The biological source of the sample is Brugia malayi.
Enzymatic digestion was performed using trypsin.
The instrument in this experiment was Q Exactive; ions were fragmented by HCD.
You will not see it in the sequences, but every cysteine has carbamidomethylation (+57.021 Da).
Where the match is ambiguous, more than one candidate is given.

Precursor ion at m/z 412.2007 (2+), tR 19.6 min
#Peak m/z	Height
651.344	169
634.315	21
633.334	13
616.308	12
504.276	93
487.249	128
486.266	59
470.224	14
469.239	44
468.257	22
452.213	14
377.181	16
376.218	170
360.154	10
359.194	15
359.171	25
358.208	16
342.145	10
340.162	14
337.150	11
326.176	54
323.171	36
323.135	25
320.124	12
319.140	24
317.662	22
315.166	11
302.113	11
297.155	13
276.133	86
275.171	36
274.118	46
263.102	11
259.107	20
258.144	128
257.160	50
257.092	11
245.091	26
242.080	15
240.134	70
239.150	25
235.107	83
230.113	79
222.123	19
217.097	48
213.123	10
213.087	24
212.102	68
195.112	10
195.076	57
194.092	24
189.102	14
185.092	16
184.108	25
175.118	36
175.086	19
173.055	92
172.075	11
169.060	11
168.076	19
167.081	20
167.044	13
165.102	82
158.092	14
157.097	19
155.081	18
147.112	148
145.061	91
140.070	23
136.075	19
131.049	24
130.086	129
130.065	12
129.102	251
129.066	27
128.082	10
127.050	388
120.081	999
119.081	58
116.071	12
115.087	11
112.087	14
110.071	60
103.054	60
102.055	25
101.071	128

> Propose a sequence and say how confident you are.
- GDFQTQK	95%

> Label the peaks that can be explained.
mz,ion
101.071,imm(Q)
120.081,imm(F)
129.102,y1-H2O
130.086,y1-NH3
145.061,a2
147.112,y1
173.055,b2
212.102,int(QT-H2O)
230.113,int(QT)
235.107,int(DF-CO)
257.160,y2-H2O
258.144,y2-NH3
263.102,int(DF)
275.171,y2
276.133,int(FQ)
302.113,b3-H2O
317.662,y5-NH3(2+)
320.124,b3
326.176,y5(2+)
358.208,y3-H2O
359.171,int(FQT-H2O)
359.194,y3-NH3
376.218,y3
377.181,int(FQT)
486.266,y4-H2O
487.249,y4-NH3
504.276,y4
633.334,y5-H2O
634.315,y5-NH3
651.344,y5

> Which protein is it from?
Importin subunit alpha (bma-ima-3, A0A0K0JBS4), residues 379 to 385.

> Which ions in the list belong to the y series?
y1, y2, y3, y4 and y5.

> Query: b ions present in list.
b2 and b3.